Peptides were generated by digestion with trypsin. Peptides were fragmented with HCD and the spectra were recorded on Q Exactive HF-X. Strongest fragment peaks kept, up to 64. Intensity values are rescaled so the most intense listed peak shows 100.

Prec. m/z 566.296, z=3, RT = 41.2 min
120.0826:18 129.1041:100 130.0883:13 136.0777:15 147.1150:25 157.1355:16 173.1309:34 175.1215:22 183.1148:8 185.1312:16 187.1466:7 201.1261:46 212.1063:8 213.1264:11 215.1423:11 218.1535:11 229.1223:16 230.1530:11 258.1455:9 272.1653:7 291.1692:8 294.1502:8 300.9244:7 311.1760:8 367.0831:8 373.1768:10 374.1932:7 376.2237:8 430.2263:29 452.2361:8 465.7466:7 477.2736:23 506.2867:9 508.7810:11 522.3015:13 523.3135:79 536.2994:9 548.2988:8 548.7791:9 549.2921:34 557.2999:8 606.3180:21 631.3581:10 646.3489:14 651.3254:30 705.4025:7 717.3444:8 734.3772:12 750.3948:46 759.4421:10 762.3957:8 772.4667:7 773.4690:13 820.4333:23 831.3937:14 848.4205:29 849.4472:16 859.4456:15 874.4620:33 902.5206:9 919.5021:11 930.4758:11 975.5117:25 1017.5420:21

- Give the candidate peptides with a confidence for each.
  KYMIDVVNQETGTAK
Probability correct: 99%

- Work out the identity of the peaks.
  147.1150 -> y1 +K, 218.1535 -> y2 +A, 376.2237 -> y4 +GT, 477.2736 -> y5 +T, 606.3180 -> y6 +E, 734.3772 -> y7 +Q, 848.4205 -> y8 +N, 212.1063 -> b3^2 +KYM, 536.2994 -> b4 +I, 651.3254 -> b5 +D, 750.3948 -> b6 +V, 129.1041 -> y1-H2O, 130.0883 -> y1-NH3, 201.1261 -> y2-NH3, 717.3444 -> y7-NH3, 831.3937 -> y8-NH3, 136.0777 -> Imm-Y

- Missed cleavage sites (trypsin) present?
  1, after K1.